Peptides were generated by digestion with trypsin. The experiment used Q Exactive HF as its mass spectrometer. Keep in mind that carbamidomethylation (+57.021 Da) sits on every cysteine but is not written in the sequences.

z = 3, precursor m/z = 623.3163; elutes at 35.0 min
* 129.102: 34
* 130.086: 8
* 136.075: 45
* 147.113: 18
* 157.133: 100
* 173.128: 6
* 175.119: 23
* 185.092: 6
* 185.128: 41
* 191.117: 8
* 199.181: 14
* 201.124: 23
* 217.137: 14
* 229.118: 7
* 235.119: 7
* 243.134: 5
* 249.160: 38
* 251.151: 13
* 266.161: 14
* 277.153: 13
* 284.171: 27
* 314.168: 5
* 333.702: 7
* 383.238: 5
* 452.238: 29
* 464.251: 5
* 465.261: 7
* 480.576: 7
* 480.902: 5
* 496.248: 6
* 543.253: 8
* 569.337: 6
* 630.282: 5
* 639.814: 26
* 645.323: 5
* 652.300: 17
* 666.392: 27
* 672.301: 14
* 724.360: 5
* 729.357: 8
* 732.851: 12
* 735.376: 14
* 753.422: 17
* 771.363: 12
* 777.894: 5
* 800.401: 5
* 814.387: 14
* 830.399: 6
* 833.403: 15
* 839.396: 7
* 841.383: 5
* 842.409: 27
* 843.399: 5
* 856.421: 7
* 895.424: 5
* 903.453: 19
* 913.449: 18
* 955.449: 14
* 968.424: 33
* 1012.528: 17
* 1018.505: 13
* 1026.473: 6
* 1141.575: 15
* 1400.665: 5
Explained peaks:
y1-H2O: 129.102
y1-NH3: 130.086
imm. Y: 136.075
y1: 147.113
a2: 157.133
int SP: 185.092
b2: 185.128
int EV-CO: 201.124
int EV: 229.118
int LE: 243.134
int YL-CO: 249.160
int LH: 251.151
y2-H2O: 266.161
int YL: 277.153
y2: 284.171
b3: 314.168
y6++: 333.702
y3: 383.238
int EYLH: 543.253
y5: 569.337
y11++: 639.814
y6: 666.392
y7: 753.422
y13++: 777.894
y14-H2O++: 833.403
y14++: 842.409
b7: 856.421
y8: 913.449
y9: 1012.528
y10: 1141.575
Proposed sequence: ALEYLHEVCSPSVVHK
Confidence in the match: 0.99
Mods: only the fixed ones
Chemical formula: C83H130N22O25S
Precursor mass error: -1.5 ppm
Observed mass: 1866.927 Da